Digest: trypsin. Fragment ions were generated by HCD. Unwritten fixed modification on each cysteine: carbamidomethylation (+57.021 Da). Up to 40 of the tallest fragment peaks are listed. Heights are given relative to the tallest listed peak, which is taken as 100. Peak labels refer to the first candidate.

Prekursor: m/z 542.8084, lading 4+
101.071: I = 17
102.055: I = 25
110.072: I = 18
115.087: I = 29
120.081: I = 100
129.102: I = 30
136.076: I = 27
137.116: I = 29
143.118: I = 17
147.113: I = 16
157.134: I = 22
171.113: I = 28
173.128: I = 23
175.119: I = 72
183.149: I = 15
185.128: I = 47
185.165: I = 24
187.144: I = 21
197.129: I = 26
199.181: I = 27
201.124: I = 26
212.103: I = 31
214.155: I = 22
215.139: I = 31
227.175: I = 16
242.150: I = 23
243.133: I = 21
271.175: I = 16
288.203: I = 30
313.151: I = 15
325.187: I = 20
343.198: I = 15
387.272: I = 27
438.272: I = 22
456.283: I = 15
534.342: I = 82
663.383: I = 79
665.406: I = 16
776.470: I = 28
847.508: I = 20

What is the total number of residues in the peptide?
21 residues long.

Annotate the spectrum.
101.071  a1
102.055  E immonium
120.081  F immonium
143.118  int LG-CO
157.134  int AL-CO
171.113  int LG
175.119  y1
185.128  int AL
187.144  int LT-CO
197.129  int LT-H2O
199.181  int LL-CO
212.103  int PN
214.155  a2
215.139  int LT
227.175  int LL
242.150  b2
243.133  int LE
271.175  y2-NH3
288.203  y2
313.151  int TPN
325.187  b3-H2O
343.198  b3
387.272  y3
438.272  b4-H2O
456.283  b4
534.342  y4
663.383  y5
776.470  y6
847.508  y7

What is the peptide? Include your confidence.
QLTLLGGPTPNTGAALEFVLR
Conf.: firm

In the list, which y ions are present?
y1, y2, y3, y4, y5, y6 and y7.